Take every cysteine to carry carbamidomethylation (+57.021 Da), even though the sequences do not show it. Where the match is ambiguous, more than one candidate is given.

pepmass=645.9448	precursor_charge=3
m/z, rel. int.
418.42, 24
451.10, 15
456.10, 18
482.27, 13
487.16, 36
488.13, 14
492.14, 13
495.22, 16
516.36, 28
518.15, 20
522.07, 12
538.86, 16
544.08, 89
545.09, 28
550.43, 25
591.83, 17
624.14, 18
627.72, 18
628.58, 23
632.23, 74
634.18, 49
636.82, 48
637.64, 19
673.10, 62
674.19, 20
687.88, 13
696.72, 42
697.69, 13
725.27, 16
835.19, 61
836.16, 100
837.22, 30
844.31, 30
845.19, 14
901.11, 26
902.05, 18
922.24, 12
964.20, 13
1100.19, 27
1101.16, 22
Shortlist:
#1 TFNEDFM[+15.9949]AQYEGPQSR | 0.99
Molecular formula: C83H118N22O30S; Monoisotopic mass: 1934.8105 Da; Intensity explained: 68%; Taxon: Ceratopteris richardii; Observed mass: 1934.813 Da; Residues whose order the peaks leave open: T1-F2, N3-E4, D5-F6, P13-R16
Identified fragments: 487.16: y4, 544.08: y5, 673.10: y6, 836.16: y7, 964.20: y8, 518.15: y9^2, 591.83: y10^2, 844.31: y14^2, 492.14: b4, 901.11: b7, 1100.19: b9, 550.43: b9^2, 632.23: b10^2, 696.72: b11^2, 725.27: b12^2, 835.19: y14-18^2, 488.13: y4 M+1, 545.09: y5 M+1, 674.19: y6 M+1, 837.22: y7 M+1, 902.05: b7 M+1, 1101.16: b9 M+1

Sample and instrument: The sample was sourced from Ceratopteris richardii. Sample details: run type: fraction series; material: frond extract; extract: native extract, size exclusion chromatography. The peptides come from proteins digested with trypsin. The instrument in this experiment was Orbitrap Fusion. The fragment scans are low resolution (about ±0.5 m/z).